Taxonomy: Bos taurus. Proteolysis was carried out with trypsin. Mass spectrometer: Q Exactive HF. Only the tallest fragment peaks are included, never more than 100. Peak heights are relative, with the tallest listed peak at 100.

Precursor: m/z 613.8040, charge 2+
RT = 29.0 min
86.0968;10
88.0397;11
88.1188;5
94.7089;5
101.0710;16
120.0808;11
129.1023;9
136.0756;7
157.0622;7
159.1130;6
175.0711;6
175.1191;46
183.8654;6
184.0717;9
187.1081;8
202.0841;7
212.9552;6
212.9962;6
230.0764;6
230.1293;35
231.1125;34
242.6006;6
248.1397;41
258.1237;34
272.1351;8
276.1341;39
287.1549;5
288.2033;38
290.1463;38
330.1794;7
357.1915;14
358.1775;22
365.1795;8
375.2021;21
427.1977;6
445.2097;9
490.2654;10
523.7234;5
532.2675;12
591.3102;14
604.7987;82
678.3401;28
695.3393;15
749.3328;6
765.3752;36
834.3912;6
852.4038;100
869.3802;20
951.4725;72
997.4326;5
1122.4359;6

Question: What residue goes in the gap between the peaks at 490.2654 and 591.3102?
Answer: Gap: 101.0448 | Match: threonine (T) | Residue mass: 101.0477

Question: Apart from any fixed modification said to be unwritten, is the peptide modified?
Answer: Yes, it bears deamidation on N10.

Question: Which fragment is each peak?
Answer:
a1: 101.07
imm(F): 120.08
internal SS-H2O: 157.06
internal VS-CO: 159.11
internal SS: 175.07
y1: 175.12
internal VS: 187.11
a2: 248.14
b2-H2O: 258.12
y2-H2O: 272.14
b2: 276.13
y5-H2O²⁺: 287.15
y2: 290.15
b3-H2O: 357.19
b3-NH3: 358.18
b3: 375.20
b4-NH3: 445.21
y4: 490.27
y5: 591.31
prec-H2O²⁺: 604.80
y6: 678.34
y7: 765.38
y8-H2O: 834.39
y8: 852.40
y9: 951.47

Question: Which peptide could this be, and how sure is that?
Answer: QFVSSSTTVN(deam)R
Confidence in the match: 98%
Runners-up: none

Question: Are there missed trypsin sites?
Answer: No missed sites.

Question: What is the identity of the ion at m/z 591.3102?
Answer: m/z 591.3102, ion y5, the last 5 residues (TTVNR), charge 1+.

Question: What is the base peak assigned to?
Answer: m/z 852.4038 is due to y8, that is, the last 8 residues (SSSTTVNR), charge 1+.

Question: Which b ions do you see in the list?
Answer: b2 and b3.